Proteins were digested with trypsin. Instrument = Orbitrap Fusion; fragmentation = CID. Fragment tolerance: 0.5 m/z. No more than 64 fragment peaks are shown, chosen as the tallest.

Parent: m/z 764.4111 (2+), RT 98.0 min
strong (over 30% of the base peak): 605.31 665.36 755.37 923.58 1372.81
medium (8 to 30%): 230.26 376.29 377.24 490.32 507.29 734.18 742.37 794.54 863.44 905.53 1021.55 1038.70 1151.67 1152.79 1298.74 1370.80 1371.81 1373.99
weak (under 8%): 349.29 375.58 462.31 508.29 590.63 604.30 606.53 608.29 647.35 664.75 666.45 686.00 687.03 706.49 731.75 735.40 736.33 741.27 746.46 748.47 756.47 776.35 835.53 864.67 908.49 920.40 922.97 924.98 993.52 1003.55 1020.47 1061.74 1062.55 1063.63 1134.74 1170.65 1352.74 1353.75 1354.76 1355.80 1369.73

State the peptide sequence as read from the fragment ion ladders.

The precursor at m/z 764.4111 with charge 2+ has a neutral mass of 1526.808 Da.

With water plus a proton (19.018) as the starting point, the y ladder from the C-terminus reads:
y1 376.29: +357.27 = K(+229.16)
y2 507.29: +131.00 = M
y3 608.29: +101.00 = T
y4 665.36: +57.07 = G
y5 794.54: +129.18 = E
y6 923.58: +129.04 = E
y7 1038.70: +115.12 = D
y8 1151.67: +112.97 = L/I
MH+ minus the last y ion: 376.14 = F with the terminal +229.16

b series read N-terminus first; origin at a proton (1.007):
b1 377.24: +376.23 = F with the terminal +229.16
b2 490.32: +113.08 = L/I
b3 605.31: +114.99 = D
b5 863.44: +258.13 = possibly E + E
b6 920.40: +56.96 = G
b7 1021.55: +101.15 = T
How far from the last b ion to MH+ minus water? 488.25 = possibly K(+229.16) + M (order not shown)

Peptide matched to the spectrum: (+229.16)-FLDEEGTMK(+229.16), computed mass 1526.806 Da. The steps do not tell L from I, so the letters chosen there are not shown by the ladders.

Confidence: 0.99
Ions assigned: a1 at 349.29, y1 at 376.29, b1 at 377.24, b2 at 490.32, y2 at 507.29, y2 13C at 508.29, b3 at 605.31, y3 at 608.29, y4-H2O at 647.35, y4 at 665.36, y4 13C at 666.45, a4 at 706.49, parent-H2O²⁺ at 755.37, y5-H2O at 776.35, y5 at 794.54, a5 at 835.53, b5 at 863.44, y6-H2O at 905.53, b6 at 920.40, y6 at 923.58, a7 at 993.52, b7-H2O at 1003.55, y7-H2O at 1020.47, b7 at 1021.55, y7 at 1038.70, y8 at 1151.67, y8 13C at 1152.79